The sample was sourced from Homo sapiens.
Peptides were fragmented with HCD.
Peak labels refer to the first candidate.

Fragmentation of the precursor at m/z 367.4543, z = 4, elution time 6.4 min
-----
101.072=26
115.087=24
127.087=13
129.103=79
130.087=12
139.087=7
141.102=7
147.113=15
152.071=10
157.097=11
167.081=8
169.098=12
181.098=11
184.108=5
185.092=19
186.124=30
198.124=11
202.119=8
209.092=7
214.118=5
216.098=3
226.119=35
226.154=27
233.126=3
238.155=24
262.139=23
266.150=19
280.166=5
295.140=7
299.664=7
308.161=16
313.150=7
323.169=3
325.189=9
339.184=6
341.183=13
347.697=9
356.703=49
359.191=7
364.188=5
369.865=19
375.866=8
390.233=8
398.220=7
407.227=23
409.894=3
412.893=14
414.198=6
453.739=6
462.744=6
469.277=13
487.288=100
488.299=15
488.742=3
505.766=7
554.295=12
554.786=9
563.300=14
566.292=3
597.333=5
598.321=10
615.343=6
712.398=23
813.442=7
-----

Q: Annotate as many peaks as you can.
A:
147.113 → y1+ +K
262.139 → y2+ +D
390.233 → y3+ +K
487.288 → y4+ +P
615.343 → y5+ +Q
712.398 → y6+ +P
356.703 → y6++
813.442 → y7+ +T
407.227 → y7++
563.300 → y10++ +PSQ
375.866 → y10+++
214.118 → b2+ +NV
129.103 → y1-H2O+
130.087 → y1-NH3+
469.277 → y4-H2O+
597.333 → y5-H2O+
598.321 → y5-NH3+
299.664 → y5-NH3++
347.697 → y6-H2O++
398.220 → y7-H2O++
462.744 → y8-NH3++
505.766 → y9-H2O++
554.295 → y10-H2O++
554.786 → y10-NH3++
325.189 → b3-NH3+
186.124 → a2+
157.097 → int PS-CO
167.081 → int PS-H2O
185.092 → int PS
198.124 → int PQ-CO
216.098 → int SQ
226.119 → int PQ
226.154 → int KP
295.140 → int PSQ-H2O
313.150 → int PSQ
323.169 → int PQP
341.183 → int PKD
414.198 → int PSQT
566.292 → int PQPKD
101.072 → imm. Q

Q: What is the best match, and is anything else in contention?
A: NVKPSQTPQPKDK (0.99)

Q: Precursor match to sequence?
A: Calculation gives m/z 367.4545, hence an error of -0.5 ppm.

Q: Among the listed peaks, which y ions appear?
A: y1, y2, y3, y4, y5, y6, y7 and y10.